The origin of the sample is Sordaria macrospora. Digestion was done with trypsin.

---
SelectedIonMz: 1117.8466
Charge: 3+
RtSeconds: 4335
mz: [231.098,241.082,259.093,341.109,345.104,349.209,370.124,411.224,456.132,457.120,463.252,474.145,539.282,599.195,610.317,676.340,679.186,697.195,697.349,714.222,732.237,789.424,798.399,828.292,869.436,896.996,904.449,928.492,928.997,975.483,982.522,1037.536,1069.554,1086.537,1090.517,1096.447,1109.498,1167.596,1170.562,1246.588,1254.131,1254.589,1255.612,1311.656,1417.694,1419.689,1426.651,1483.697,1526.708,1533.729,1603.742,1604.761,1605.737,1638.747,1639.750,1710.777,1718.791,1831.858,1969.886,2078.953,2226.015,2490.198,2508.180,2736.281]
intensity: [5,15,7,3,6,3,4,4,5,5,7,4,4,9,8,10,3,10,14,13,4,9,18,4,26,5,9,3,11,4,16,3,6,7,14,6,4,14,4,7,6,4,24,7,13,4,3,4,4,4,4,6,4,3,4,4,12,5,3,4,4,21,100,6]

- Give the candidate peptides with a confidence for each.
  EEENDDLPALEQHIDADYSGQLATSFNTTK 99%

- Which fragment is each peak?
  m/z 349.209: y3
m/z 463.252: y4
m/z 610.317: y5
m/z 697.349: y6
m/z 798.399: y7
m/z 869.436: y8
m/z 982.522: y9
m/z 1167.596: y11
m/z 1417.694: y13
m/z 1603.742: y15
m/z 1718.791: y16
m/z 1831.858: y17
m/z 2226.015: y20
m/z 259.093: b2
m/z 732.237: b6
m/z 2078.953: y19-H2O
m/z 2490.198: y23-NH3
m/z 241.082: b2-H2O
m/z 370.124: b3-H2O
m/z 599.195: b5-H2O
m/z 714.222: b6-H2O
m/z 828.292: b7-NH3
m/z 231.098: a2
m/z 345.104: int NDD
m/z 411.224: int PALE
m/z 474.145: int ENDD
m/z 539.282: int PALEQ
m/z 676.340: int PALEQH

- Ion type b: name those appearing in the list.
  b2 and b6.

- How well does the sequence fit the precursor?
  A theoretical m/z of 1117.8427 puts the error at +3.5 ppm.